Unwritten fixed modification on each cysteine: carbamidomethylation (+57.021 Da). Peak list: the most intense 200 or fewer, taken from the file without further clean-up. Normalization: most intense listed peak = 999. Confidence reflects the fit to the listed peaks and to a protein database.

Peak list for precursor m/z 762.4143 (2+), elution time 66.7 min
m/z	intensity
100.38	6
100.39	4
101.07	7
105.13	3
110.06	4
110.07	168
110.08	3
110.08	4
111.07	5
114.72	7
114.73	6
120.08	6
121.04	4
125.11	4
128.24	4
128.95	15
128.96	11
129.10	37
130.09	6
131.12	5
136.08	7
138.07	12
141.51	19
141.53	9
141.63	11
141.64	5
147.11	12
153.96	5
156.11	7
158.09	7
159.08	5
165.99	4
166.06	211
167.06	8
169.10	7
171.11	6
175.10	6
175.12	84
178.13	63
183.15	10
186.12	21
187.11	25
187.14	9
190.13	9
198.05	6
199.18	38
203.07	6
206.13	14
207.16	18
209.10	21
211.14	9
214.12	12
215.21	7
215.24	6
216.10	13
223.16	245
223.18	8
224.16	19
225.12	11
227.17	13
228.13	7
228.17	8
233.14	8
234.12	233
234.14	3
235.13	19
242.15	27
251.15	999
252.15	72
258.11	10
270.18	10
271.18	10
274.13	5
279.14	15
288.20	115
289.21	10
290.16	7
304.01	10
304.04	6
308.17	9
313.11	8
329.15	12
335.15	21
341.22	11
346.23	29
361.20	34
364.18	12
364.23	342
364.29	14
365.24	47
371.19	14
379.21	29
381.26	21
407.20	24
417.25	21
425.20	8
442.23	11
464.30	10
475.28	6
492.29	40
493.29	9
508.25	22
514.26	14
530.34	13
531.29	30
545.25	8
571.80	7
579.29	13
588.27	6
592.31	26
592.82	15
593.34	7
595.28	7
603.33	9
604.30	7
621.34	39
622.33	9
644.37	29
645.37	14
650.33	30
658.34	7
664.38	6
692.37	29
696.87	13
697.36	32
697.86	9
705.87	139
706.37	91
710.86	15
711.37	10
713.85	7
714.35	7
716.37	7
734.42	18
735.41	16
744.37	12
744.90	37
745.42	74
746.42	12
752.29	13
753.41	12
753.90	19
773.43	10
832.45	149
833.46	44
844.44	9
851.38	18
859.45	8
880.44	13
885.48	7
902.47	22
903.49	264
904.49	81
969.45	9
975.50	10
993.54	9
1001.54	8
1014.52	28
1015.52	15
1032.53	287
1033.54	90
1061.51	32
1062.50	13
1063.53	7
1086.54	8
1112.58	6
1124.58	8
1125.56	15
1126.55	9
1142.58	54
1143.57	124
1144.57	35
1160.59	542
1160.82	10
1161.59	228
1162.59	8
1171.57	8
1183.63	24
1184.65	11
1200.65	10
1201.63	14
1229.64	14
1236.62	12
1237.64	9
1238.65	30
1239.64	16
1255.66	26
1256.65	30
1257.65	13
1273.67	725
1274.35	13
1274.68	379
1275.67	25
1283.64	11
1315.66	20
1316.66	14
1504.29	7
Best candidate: LHLQEASTLNEIR
Chance of being right: 0.99
Mods: none; Calculated monoisotopic mass: 1522.8104 Da; Cleavages seen: 12 of 12; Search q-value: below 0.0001; Source protein: Glutamate--tRNA ligase (gltX, A0AAI8QG78); Position in protein: 329-341; Protein's organism: Helicobacter cinaedi; Order not shown by the fragments: none
Ions assigned:
101.07	immonium Q
110.07	immonium H
111.07	immonium H M+1
158.09	y1-NH3
159.08	internal AS
175.12	y1
223.16	a2
224.16	a2 M+1
228.13	internal LN
233.14	b2-H2O
242.15	internal LQ
251.15	b2
252.15	b2 M+1
258.11	internal QE
271.18	y2-NH3
288.20	y2
289.21	y2 M+1
329.15	internal QEA
346.23	b3-H2O
364.23	b3
365.24	b3 M+1
371.19	internal LQE
379.21	internal HLQ
417.25	y3
442.23	internal LQEA
464.30	a4
492.29	b4
508.25	y9-NH3(2+)
514.26	y4-NH3
531.29	y4
571.80	y10-H2O(2+)
603.33	b5-H2O
621.34	b5
644.37	y5
664.38	a6
692.37	b6
696.87	y12-H2O(2+)
697.36	y12-NH3(2+)
697.86	y12-NH3(2+) M+1
705.87	y12(2+)
706.37	y12(2+) M+1
745.42	y6
746.42	y6 M+1
753.41	precursor-H2O(2+)
753.90	precursor-NH3(2+)
832.45	y7
833.46	y7 M+1
885.48	y8-H2O
903.49	y8
904.49	y8 M+1
993.54	b9
1014.52	y9-H2O
1015.52	y9-H2O M+1
1032.53	y9
1033.54	y9 M+1
1142.58	y10-H2O
1143.57	y10-NH3
1144.57	y10-NH3 M+1
1160.59	y10
1161.59	y10 M+1
1162.59	y10 M+2
1236.62	b11
1255.66	y11-H2O
1256.65	y11-NH3
1257.65	y11-NH3 M+1
1273.67	y11
1274.68	y11 M+1

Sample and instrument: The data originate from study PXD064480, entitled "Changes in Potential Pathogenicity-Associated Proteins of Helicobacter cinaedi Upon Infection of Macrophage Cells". Organism of origin: Helicobacter cinaedi CCUG 18818 = ATCC BAA-847. Protease for the digest: trypsin. Mass spectrometer used: Q Exactive HF.